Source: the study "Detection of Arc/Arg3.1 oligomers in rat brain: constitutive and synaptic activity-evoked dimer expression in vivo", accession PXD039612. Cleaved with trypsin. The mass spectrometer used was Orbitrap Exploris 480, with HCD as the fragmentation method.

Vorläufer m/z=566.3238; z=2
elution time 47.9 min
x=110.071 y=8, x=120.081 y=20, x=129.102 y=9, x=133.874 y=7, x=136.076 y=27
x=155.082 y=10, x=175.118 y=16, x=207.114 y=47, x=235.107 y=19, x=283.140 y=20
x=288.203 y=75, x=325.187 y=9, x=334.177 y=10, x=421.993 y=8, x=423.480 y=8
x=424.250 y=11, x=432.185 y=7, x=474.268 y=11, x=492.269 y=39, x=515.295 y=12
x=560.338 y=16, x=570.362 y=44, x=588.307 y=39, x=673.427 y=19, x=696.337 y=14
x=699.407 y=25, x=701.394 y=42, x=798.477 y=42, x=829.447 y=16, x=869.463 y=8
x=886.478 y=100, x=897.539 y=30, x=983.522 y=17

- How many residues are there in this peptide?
  Number of residues: 10.

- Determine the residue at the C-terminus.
  K = lysine.

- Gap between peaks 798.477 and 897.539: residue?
  Delta = 99.062; match: valine (V) (residue mass 99.068).

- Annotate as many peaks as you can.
  y1-H2O	129.102
immonium Y	136.076
a2	207.114
b2	235.107
int. PNL	325.187
b3	334.177
y5	570.362
y6	699.407
y7	798.477
b8	886.478
y8	897.539

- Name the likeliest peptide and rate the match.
  AYVVEPNLVK (very high)
Probably mixed in: FPGQLNADLR/2 at m/z 565.80, with y1 175.118, y2 288.203, y4 474.268, y5 588.307, y6 701.394, y9 983.522